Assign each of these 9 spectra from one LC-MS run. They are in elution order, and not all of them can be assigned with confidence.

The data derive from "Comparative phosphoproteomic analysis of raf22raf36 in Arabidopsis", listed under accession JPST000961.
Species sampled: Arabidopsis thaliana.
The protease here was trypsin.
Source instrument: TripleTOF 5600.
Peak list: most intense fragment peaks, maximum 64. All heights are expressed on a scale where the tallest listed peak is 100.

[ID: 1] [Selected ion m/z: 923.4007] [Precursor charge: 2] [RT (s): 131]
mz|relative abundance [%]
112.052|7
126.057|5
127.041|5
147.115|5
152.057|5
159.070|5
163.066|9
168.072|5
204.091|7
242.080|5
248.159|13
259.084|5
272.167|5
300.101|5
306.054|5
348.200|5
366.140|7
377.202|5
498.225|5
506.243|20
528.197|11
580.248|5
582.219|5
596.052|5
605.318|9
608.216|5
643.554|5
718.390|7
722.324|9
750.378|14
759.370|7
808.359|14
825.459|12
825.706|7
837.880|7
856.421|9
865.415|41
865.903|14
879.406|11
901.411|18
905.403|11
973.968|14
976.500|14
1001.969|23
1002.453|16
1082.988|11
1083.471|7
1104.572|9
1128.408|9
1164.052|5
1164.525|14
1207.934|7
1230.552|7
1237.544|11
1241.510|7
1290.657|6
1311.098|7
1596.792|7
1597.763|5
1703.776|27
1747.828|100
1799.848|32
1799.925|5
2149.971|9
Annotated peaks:
  147.115 y1
  248.159 y2
  377.202 y3
  506.243 y4
  605.318 y5
  718.390 y6
  976.500 y8
  1104.572 y9
  1290.657 y11
  808.359 y14^2
  1128.408 b10
  1241.510 b11
  759.370 y14-H3PO4^2
Plausible peptides:
1. TEGT[+79.9663]SGEKEEIVEETK	50%
2. TEGTS[+79.9663]GEKEEIVEETK	50%

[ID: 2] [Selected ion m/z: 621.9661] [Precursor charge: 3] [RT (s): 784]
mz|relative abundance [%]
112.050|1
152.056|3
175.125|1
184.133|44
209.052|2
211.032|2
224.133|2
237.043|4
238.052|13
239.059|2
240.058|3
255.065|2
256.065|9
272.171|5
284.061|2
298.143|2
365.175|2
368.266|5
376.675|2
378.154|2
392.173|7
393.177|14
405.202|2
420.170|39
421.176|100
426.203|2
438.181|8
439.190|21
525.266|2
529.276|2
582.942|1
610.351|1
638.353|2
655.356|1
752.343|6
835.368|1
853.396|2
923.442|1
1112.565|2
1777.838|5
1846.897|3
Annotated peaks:
  272.171 y2
  752.343 y6
  376.675 y6^2
  853.396 y7
  525.266 b5
  638.353 b6
  1112.565 b11
  835.368 y7-H2O
  923.442 b9-NH3
Plausible peptides:
1. VPEAQITNSATPTTT[+79.9663]PR	55%
2. VPEAQITNSATPT[+79.9663]TTPR	20%
3. VPEAQITNSATPTT[+79.9663]TPR	15%

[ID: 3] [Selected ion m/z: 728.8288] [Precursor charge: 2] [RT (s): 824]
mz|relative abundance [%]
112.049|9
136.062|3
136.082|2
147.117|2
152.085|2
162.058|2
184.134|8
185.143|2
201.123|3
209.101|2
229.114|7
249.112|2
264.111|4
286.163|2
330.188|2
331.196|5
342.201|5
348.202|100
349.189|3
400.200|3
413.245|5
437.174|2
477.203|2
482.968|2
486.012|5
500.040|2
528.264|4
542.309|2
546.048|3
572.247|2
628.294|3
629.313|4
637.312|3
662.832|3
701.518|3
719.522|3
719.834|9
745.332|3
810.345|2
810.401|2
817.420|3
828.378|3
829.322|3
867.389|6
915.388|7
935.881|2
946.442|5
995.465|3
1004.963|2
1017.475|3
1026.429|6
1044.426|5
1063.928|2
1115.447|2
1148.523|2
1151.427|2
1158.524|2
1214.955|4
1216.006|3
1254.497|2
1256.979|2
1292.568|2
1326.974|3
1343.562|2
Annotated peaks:
  331.196 y3
  915.388 y9
  1044.426 y10
  1115.447 y11
  1343.562 y13
  229.114 b2
  342.201 b3
  413.245 b4
  629.313 b6
  810.345 y8-H2O
  817.420 y9-H3PO4
  946.442 y10-H3PO4
  1026.429 y10-H2O
  1017.475 y11-H3PO4
  201.123 a2
  719.834 parent-H2O^2
Plausible peptides:
1. LDLAESTTGAS[+79.9663]PSK	75%
2. LDLAEST[+79.9663]TGASPSK	10%
3. LDLAESTT[+79.9663]GASPSK	10%

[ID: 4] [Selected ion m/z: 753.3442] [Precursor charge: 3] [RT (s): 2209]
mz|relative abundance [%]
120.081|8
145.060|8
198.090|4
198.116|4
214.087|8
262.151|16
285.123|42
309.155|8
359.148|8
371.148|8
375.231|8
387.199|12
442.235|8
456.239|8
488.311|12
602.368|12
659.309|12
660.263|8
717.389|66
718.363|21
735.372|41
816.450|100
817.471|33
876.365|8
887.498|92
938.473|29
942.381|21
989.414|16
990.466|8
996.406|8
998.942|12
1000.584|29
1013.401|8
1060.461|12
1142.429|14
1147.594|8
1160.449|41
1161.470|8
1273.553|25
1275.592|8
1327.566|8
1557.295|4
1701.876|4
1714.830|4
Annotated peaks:
  262.151 y2
  375.231 y3
  488.311 y4
  602.368 y5
  717.389 y6
  816.450 y7
  887.498 y8
  1000.584 y9
  938.473 y17^2
  145.060 b2
  285.123 b4-H3PO4
  1013.401 b11-H3PO4
  1160.449 b12-H3PO4
  1273.553 b13-H3PO4
  309.155 internal PPN
  120.081 F immonium
Plausible peptides:
1. SGS[+79.9663]APPNM[+15.9949]EGSFLAVDNLLSR	65%
2. S[+79.9663]GSAPPNM[+15.9949]EGSFLAVDNLLSR	30%

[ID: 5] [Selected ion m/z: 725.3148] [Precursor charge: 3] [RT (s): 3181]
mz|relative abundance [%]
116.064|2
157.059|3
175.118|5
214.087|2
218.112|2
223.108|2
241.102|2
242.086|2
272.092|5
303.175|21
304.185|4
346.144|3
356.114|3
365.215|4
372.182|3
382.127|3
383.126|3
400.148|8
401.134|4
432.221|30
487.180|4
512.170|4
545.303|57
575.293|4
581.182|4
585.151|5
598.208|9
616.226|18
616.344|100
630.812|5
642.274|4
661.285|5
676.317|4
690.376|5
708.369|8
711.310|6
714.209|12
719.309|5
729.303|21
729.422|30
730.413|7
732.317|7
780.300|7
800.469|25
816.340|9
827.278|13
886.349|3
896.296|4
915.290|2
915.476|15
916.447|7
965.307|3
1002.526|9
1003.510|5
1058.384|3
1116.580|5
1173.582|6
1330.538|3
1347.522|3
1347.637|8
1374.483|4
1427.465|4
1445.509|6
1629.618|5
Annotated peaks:
  175.118 y1
  303.175 y2
  432.221 y3
  545.303 y4
  616.344 y5
  729.422 y6
  365.215 y6^2
  800.469 y7
  915.476 y8
  1002.526 y9
  1116.580 y10
  1173.582 y11
  630.812 y12^2
  1347.637 y13
  585.151 b5
  714.209 b6
  827.278 b7
  1058.384 b10
  1374.483 b13
  1445.509 b14
  1629.618 b16
  272.092 b3-H3PO4
  400.148 b4-H3PO4
  487.180 b5-H3PO4
  616.226 b6-H3PO4
  729.303 b7-H3PO4
  816.340 b8-H3PO4
  896.296 b8-H2O
  1347.522 b14-H3PO4
  719.309 parent-H2O^3
Plausible peptides:
1. SDS[+79.9663]QSELSSGNSDALAIEQR	40%
2. S[+79.9663]DSQSELSSGNSDALAIEQR	35%
3. SDSQS[+79.9663]ELSSGNSDALAIEQR	20%

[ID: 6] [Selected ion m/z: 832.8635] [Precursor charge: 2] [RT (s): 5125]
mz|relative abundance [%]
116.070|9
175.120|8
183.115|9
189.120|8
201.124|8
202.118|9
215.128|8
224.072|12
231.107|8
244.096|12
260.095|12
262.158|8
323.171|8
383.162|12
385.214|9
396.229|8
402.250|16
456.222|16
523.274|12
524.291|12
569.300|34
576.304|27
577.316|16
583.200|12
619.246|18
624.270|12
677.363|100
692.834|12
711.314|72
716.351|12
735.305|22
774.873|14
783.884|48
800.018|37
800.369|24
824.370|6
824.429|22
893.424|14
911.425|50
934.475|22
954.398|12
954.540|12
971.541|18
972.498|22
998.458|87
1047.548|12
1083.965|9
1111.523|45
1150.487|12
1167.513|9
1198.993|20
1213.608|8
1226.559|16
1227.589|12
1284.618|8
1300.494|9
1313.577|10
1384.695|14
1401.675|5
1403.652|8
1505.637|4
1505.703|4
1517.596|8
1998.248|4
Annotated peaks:
  175.120 y1
  624.270 y5
  711.314 y6
  911.425 y8
  456.222 y8^2
  998.458 y9
  1111.523 y10
  1226.559 y11
  201.124 b2
  893.424 y8-H2O
  1047.548 y10-CH4SO
  183.115 b2-H2O
  569.300 b6-H3PO4
  783.884 parent-H3PO4^2
Plausible peptides:
1. SIAS[+79.9663]DLSSLSSM[+15.9949]QSR	65%
2. S[+79.9663]IASDLSSLSSM[+15.9949]QSR	30%

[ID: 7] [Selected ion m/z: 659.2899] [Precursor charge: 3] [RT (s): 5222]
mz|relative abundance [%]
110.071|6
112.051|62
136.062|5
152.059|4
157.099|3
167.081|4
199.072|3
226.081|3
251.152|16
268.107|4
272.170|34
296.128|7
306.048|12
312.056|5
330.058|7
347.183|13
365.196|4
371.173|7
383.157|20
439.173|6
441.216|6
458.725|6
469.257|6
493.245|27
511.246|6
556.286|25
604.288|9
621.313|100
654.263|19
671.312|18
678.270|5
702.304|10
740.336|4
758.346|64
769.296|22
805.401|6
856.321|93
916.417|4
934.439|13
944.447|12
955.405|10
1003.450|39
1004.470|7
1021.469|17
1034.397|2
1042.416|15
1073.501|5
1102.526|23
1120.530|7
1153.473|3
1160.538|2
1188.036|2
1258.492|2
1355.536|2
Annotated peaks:
  272.170 y2
  439.173 y3
  654.263 y5
  769.296 y6
  856.321 y7
  955.405 y8
  1042.416 y9
  1258.492 y11
  1355.536 y12
  678.270 y12^2
  251.152 b2
  365.196 b3
  493.245 b4
  621.313 b5
  805.401 b7
  934.439 b8
  1021.469 b9
  511.246 b9^2
  1120.530 b10
  604.288 b11^2
  469.257 y4-H3PO4
  556.286 y5-H3PO4
  671.312 y6-H3PO4
  758.346 y7-H3PO4
  944.447 y9-H3PO4
  1073.501 y10-H3PO4
  1153.473 y10-H2O
  1160.538 y11-H3PO4
  347.183 b3-H2O
  916.417 b8-H2O
  458.725 b8-H2O^2
  1003.450 b9-H2O
  1102.526 b10-H2O
  110.071 H immonium
Plausible peptides:
1. HLNQQPSESVSDSQS[+79.9663]PR	99%
Cleavages seen: 13 of 16
Residues whose order the peaks leave open: H1-L2, S13-Q14, P16-R17

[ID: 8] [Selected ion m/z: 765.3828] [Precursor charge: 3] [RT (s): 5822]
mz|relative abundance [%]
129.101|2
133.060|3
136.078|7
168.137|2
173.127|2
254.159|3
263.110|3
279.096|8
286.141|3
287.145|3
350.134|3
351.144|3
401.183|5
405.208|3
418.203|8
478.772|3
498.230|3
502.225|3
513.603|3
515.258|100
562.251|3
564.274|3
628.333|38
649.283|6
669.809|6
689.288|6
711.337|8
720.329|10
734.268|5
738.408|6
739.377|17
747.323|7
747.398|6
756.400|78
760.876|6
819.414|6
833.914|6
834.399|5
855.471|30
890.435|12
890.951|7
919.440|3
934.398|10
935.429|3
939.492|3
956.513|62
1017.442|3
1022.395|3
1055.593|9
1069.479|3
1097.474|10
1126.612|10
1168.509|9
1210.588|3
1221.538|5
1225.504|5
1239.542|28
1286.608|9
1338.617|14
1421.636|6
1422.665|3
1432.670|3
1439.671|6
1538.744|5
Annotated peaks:
  418.203 y4
  515.258 y5
  628.333 y6
  756.400 y7
  855.471 y8
  956.513 y9
  1055.593 y10
  1126.612 y11
  405.208 b3
  649.283 b5
  934.398 b8
  1097.474 b9
  1168.509 b10
  1239.542 b11
  1338.617 b12
  669.809 b12^2
  1439.671 b13
  720.329 b13^2
  1538.744 b14
  833.914 b15^2
  890.435 b16^2
  401.183 y4-NH3
  498.230 y5-NH3
  739.377 y7-NH3
  939.492 y9-NH3
  689.288 b6-NH3
  1221.538 b11-H2O
  1421.636 b13-H2O
  1422.665 b13-NH3
  711.337 b13-H2O^2
  760.876 b14-H2O^2
  1069.479 a9
  279.096 internal DY
  286.141 internal DGI
  350.134 internal DYA
  136.078 Y immonium
Plausible peptides:
1. FKEEDGIDYAAVTVQLPGGER	99%
Cleavages seen: 12 of 20
Residues whose order the peaks leave open: F1-E3, E4-D5, G6-D8, G18-R21

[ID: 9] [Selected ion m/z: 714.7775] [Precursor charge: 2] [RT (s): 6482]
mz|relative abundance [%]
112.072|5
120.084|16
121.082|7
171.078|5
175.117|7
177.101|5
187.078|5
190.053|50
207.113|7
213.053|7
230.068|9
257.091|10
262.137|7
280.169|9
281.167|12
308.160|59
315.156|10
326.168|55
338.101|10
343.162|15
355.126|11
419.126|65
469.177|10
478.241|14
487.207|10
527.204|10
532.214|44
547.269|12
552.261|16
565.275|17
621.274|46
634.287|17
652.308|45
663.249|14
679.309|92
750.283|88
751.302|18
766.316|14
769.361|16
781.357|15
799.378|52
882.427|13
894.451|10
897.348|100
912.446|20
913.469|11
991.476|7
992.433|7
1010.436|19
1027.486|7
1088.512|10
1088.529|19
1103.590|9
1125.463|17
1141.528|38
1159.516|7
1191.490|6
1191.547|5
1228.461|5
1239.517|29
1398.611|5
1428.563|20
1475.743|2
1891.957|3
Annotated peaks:
  175.117 y1
  663.249 y5
  750.283 y6
  897.348 y7
  1010.436 y8
  1125.463 y9
  1239.517 y10
  190.053 b1
  419.126 b3
  532.214 b4
  766.316 b6
  478.241 y4-H3PO4
  565.275 y5-H3PO4
  652.308 y6-H3PO4
  799.378 y7-H3PO4
  912.446 y8-H3PO4
  992.433 y8-H2O
  1027.486 y9-H3PO4
  1141.528 y10-H3PO4
  355.126 b3-CH4SO
  343.162 internal NDL
Plausible peptides:
1. [+42.0106]-M[+15.9949]NDLFSSSFS[+79.9663]R	70%
2. [+42.0106]-M[+15.9949]NDLFSSS[+79.9663]FSR	25%